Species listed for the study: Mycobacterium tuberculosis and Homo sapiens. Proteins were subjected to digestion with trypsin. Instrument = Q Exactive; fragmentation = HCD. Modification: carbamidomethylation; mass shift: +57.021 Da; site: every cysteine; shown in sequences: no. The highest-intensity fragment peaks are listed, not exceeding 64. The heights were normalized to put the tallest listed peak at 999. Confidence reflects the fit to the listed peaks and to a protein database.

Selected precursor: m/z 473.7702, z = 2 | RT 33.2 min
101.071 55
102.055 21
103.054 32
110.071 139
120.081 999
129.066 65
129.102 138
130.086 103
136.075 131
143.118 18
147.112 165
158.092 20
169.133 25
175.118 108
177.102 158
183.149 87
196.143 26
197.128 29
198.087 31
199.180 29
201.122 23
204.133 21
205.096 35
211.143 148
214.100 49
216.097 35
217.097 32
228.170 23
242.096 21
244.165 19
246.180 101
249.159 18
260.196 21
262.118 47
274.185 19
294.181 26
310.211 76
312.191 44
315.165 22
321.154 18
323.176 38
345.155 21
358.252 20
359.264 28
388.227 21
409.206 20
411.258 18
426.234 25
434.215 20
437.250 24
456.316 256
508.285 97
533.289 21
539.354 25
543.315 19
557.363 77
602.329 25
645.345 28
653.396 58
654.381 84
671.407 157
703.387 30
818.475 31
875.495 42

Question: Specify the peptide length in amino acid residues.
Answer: It has 8 residues.

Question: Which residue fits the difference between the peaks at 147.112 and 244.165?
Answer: A residue mass of 97.053, that of proline (P), matches the observed gap of 97.053.

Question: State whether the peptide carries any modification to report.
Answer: None to report.

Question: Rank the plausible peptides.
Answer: QFADKIPK
Confidence in the match: probable

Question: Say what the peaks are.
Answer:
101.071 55 a(1)
102.055 21 none
103.054 32 none
110.071 139 none
120.081 999 immonium F
129.066 65 none
129.102 138 y(1)-H2O
130.086 103 y(1)-NH3
136.075 131 none
143.118 18 none
147.112 165 y(1)
158.092 20 none
169.133 25 none
175.118 108 none
177.102 158 none
183.149 87 none
196.143 26 none
197.128 29 none
198.087 31 none
199.180 29 none
201.122 23 none
204.133 21 none
205.096 35 none
211.143 148 none
214.100 49 none
216.097 35 none
217.097 32 none
228.170 23 none
242.096 21 none
244.165 19 y(2)
246.180 101 none
249.159 18 none
260.196 21 none
262.118 47 none
274.185 19 none
294.181 26 none
310.211 76 none
312.191 44 none
315.165 22 internal ADK
321.154 18 none
323.176 38 none
345.155 21 none
358.252 20 none
359.264 28 none
388.227 21 none
409.206 20 none
411.258 18 none
426.234 25 none
434.215 20 none
437.250 24 none
456.316 256 none
508.285 97 none
533.289 21 none
539.354 25 none
543.315 19 none
557.363 77 none
602.329 25 none
645.345 28 none
653.396 58 y(6)-H2O
654.381 84 y(6)-NH3
671.407 157 y(6)
703.387 30 none
818.475 31 y(7)
875.495 42 none

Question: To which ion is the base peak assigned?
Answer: The signal at m/z 120.081 is annotated immonium F: the immonium ion of phenylalanine.

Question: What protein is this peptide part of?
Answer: Peptidyl-prolyl cis-trans isomerase A-like 4G (PPIAL4G, P0DN37, Homo sapiens), residues 24 to 31.

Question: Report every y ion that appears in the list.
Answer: y1, y2, y6 and y7.

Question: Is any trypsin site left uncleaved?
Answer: 1 missed, following K5.